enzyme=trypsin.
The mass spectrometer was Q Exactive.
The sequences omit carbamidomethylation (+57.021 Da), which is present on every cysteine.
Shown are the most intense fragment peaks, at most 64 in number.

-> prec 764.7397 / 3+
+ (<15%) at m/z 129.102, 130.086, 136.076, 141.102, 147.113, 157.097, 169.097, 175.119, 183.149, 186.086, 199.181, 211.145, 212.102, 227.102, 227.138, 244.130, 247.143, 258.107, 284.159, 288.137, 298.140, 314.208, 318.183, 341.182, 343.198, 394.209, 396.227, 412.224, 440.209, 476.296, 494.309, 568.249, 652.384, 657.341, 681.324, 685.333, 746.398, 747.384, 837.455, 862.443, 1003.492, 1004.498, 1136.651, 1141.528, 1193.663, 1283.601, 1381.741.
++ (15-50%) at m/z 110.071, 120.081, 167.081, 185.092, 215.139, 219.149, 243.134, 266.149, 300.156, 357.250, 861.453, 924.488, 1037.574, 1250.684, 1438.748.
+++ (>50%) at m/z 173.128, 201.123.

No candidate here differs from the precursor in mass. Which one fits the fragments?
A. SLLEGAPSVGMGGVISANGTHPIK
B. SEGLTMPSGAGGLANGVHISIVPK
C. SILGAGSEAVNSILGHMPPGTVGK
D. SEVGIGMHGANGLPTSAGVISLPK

A
b and y ions matched in the spectrum: 15 for A, 2 for B, 3 for C and 2 for D.

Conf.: near certain
Fragment annotation: 147.113 [y1], 357.250 [y3], 494.309 [y4], 652.384 [y6], 837.455 [y8], 924.488 [y9], 1037.574 [y10], 1136.651 [y11], 1193.663 [y12], 1250.684 [y13], 1381.741 [y14], 1438.748 [y15], 861.453 [y18++], 201.123 [b2], 314.208 [b3], 129.102 [y1-H2O], 130.086 [y1-NH3], 476.296 [y4-H2O], 318.183 [y6-NH3++], 173.128 [a2], 141.102 [internal AP-CO], 157.097 [internal VG], 167.081 [internal PS-H2O], 169.097 [internal AP], 183.149 [internal PI-CO], 185.092 [internal PS], 186.086 [internal AN], 211.145 [internal PI], 215.139 [internal LE-CO], 243.134 [internal LE], 244.130 [internal SVG], 258.107 [internal EGA], 266.149 [internal PSV-H2O], 284.159 [internal PSV], 288.137 [internal VGM], 300.156 [internal LEG], 341.182 [internal PSVG], 110.071 [immonium H]